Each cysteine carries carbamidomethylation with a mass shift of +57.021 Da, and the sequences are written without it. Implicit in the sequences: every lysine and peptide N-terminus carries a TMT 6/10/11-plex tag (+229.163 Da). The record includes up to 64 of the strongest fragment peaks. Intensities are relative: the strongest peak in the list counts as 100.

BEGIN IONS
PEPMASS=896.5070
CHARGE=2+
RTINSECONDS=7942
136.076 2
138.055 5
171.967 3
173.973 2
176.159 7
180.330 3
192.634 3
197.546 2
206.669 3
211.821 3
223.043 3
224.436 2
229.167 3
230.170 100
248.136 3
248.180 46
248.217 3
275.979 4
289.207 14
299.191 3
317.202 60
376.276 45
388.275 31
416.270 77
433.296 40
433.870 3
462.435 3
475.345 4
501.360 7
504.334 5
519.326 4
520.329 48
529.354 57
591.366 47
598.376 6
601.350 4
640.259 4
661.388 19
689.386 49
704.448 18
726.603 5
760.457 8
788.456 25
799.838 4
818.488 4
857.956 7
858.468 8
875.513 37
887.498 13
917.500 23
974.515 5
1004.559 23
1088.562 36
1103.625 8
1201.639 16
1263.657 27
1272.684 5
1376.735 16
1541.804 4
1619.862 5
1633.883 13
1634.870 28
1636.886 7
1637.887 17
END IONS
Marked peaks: cleaved tag (230.170) | b2 (416.270) | b1 (317.202) | b3 (529.354) | b4 (689.386) | y3 (520.329) | y4 (591.366) | y1 (376.276) | y2 (433.296) | y7 (875.513) | b8 (1088.562) | a2 (388.275) | y10 (1263.657) | b5 (788.456) | b6 (917.500) | y8 (1004.559) | a4 (661.388) | y5 (704.448) | b9 (1201.639) | y11 (1376.735) | a1 (289.207) | prec-H2O(2+) (887.498) | a5 (760.457) | y9 (1103.625) | a3 (501.360) | b7 (974.515) | b10 (1272.684) | y6 (818.488)
Call: SVICVEGNIASGK - 0.99
Elemental formula: C71[13C]8H136N18[15N]2O24S
Intensity explained: 79%
Cleavages seen: 12 of 12
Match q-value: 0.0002
Protein's organism: Homo sapiens

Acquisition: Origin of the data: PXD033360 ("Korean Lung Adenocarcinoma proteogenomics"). The sample is from Homo sapiens. Sample conditions: material: lung tissue; clinical group: never-smoker lung adenocarcinoma without EGFR or ALK alteration; extract: tryptic peptides, high-pH reversed-phase fraction, global proteome; fraction: 3. Proteolysis was carried out with trypsin. The peptide ions were fragmented by HCD; the mass spectrometer was Q Exactive.